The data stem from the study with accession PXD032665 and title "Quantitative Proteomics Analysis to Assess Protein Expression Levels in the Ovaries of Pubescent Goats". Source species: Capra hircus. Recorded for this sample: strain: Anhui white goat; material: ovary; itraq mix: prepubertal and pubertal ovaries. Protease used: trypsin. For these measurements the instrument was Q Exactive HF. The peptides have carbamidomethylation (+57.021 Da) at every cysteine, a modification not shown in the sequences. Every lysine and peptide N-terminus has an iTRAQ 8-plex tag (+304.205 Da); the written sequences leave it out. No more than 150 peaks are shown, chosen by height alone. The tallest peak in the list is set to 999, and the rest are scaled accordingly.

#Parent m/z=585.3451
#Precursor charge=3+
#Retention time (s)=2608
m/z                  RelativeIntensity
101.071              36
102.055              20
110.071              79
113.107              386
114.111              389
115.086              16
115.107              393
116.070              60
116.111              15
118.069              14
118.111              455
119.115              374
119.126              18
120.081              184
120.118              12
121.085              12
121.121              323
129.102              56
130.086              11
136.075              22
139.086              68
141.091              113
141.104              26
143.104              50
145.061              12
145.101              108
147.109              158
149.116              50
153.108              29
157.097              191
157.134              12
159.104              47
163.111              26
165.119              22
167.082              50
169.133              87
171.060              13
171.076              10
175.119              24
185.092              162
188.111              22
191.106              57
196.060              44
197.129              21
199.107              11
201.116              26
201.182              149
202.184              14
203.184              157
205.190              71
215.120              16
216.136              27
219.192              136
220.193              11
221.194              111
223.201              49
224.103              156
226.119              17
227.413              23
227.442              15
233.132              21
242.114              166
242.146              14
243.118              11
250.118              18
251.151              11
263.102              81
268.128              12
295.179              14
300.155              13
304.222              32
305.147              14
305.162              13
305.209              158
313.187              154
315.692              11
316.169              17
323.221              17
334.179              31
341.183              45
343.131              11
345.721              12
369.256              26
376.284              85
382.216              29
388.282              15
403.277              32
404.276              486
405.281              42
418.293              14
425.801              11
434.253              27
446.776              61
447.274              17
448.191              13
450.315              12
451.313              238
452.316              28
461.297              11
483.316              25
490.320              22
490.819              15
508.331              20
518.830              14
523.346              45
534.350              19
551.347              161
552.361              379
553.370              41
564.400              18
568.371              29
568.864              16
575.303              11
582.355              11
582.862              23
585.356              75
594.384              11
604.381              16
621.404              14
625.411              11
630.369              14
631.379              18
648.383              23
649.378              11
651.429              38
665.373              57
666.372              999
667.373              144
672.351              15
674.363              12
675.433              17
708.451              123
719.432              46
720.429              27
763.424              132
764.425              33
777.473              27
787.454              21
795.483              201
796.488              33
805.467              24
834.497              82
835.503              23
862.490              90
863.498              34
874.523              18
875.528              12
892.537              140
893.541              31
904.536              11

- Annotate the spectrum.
  451.313 is y1 +K, 552.361 is y2 +T, 651.429 is y3 +V, 708.451 is y4 +G, 795.483 is y5 +S, 892.537 is y6 +P, 446.776 is y6++, 404.276 is b1 +V, 551.347 is b2 +F, 666.372 is b3 +D, 763.424 is b4 +P, 862.490 is b5 +V, 534.350 is y2-H2O, 345.721 is y4-H2O++, 777.473 is y5-H2O, 874.523 is y6-H2O, 376.284 is a1, 523.346 is a2, 834.497 is a5, 129.102 is internal GV-CO, 145.061 is internal SG, 157.097 is internal GV, 167.082 is internal PS-H2O, 169.133 is internal PV-CO, 185.092 is internal PS, 197.129 is internal PV, 224.103 is internal PSG-H2O, 242.114 is internal PSG, 263.102 is internal FD, 341.183 is internal VPSG, 305.209 is tag ion, 113.107 is reporter ion, 114.111 is reporter ion, 115.107 is reporter ion, 116.111 is reporter ion, 118.111 is reporter ion, 119.115 is reporter ion, 120.118 is reporter ion, 121.121 is reporter ion, 243.118 is internal PSG 13C, 405.281 is b1 13C, 447.274 is y6++ 13C, 452.316 is y1 13C, 667.373 is b3 13C, 764.425 is b4 13C, 796.488 is y5 13C, 835.503 is a5 13C, 863.498 is b5 13C, 875.528 is y6-H2O 13C, 893.541 is y6 13C

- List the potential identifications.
  VFDPVPSGVTK
Estimated confidence: almost certain, 99%
Other possibilities: none

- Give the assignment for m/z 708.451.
  The peak at m/z 708.451 is the ion y4, which here means the last 4 residues (GVTK), charge 1+.

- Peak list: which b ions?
  b1, b2, b3, b4 and b5.

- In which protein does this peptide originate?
  ATP-dependent RNA helicase A (DHX9, A0A452F5Z4), residues 679 to 689; it is shared, with other genes numbering 6.

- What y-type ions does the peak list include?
  y1, y2, y3, y4, y5 and y6.